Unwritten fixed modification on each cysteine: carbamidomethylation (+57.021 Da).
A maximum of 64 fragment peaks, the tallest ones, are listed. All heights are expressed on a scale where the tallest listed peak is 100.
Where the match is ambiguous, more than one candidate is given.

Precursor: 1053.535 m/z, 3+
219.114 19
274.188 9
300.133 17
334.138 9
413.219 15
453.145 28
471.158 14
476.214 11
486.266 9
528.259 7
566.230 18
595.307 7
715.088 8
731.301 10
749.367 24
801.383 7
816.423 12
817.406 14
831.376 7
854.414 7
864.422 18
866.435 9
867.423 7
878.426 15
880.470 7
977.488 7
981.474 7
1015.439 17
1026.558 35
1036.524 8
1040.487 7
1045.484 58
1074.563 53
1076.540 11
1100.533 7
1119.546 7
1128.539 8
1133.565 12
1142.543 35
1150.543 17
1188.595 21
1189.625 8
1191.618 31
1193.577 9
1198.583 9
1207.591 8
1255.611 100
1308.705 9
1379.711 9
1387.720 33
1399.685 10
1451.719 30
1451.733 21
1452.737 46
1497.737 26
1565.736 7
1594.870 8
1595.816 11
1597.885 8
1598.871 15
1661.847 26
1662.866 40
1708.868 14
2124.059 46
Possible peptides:
  YSHEVDVGQIGVNVPIPVPLPM(+15.99)FSFTGSR, 90%
Modifications: oxidation on M22; Formula: C144H220N36O42S; Explained intensity: 30%; Source protein: Methylmalonate-semialdehyde/malonate-semialdehyde dehydrogenase [acylating], mitochondrial (aldh6a1, Q6DHT4); Position in protein: 450-478; Organism: Danio rerio; Residues the ladder does not order: Y1-D6, V7-Q9, G11-V14, P15-I16, P17-V18, P19-L20, P21-M22, F23-R29
Peak identities: [(731.301, "b6"), (749.367, "b14^2"), (801.383, "y7"), (981.474, "y9-64"), (1015.439, "b9"), (1045.484, "y9"), (1100.533, "a10"), (1128.539, "b10"), (1191.618, "y11-64"), (1255.611, "y11"), (1451.733, "y13"), (1497.737, "b14"), (1661.847, "y15")]

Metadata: Organism: Danio rerio. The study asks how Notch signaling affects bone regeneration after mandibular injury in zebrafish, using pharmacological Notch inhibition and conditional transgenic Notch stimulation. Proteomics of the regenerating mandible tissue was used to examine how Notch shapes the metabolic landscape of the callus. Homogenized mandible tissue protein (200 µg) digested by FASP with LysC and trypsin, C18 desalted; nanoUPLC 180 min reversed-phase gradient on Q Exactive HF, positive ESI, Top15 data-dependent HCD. Conditions of this sample: material: regenerating mandible tissue. The digesting enzyme was trypsin. Spectra from Q Exactive HF. Fragment m/z values are singly charged equivalents where a charge could be assigned, and as recorded otherwise.